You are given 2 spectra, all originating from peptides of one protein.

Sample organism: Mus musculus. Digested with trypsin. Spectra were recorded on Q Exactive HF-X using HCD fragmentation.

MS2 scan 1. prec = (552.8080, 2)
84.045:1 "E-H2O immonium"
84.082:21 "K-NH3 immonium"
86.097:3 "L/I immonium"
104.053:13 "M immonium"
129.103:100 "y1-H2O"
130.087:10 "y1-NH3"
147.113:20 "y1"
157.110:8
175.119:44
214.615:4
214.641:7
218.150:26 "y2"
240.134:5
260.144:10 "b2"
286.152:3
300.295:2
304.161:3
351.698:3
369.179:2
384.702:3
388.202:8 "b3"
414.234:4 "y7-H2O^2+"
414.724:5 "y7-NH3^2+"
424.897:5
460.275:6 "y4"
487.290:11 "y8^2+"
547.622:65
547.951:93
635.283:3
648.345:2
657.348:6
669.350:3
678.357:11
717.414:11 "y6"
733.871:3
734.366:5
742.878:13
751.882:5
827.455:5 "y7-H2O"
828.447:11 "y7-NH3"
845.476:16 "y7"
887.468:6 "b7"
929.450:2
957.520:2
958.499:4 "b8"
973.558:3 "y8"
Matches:
- MKQKELEAK (99%)

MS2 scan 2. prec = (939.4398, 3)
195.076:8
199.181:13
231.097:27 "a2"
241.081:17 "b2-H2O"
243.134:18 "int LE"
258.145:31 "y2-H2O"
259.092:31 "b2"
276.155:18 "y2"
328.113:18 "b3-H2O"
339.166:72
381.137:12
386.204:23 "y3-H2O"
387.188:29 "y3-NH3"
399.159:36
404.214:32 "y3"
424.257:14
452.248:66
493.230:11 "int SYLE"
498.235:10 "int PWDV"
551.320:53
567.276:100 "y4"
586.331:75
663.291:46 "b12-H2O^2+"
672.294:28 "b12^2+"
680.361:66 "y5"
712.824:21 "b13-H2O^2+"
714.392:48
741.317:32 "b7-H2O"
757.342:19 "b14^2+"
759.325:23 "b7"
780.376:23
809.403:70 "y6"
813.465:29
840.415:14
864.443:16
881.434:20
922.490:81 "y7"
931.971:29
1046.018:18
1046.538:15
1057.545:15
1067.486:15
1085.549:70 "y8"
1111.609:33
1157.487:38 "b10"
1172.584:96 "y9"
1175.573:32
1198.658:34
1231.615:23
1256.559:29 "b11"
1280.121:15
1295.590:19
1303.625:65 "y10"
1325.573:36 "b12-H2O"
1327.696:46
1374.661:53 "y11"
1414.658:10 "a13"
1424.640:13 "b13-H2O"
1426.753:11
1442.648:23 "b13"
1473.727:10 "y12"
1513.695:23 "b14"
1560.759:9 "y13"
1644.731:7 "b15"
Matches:
- EESAEGRPWDVSVAMSYLEIYQEK (99%)

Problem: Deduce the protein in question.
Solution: Kinesin-like protein KIF22 (Kif22, Q3V300).

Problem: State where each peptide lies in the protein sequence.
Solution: EESAEGRPWDVSVAMSYLEIYQEK (155-178), MKQKELEAK (482-490).

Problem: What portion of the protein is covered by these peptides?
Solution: Coverage by residue: 33 of 660 (5%).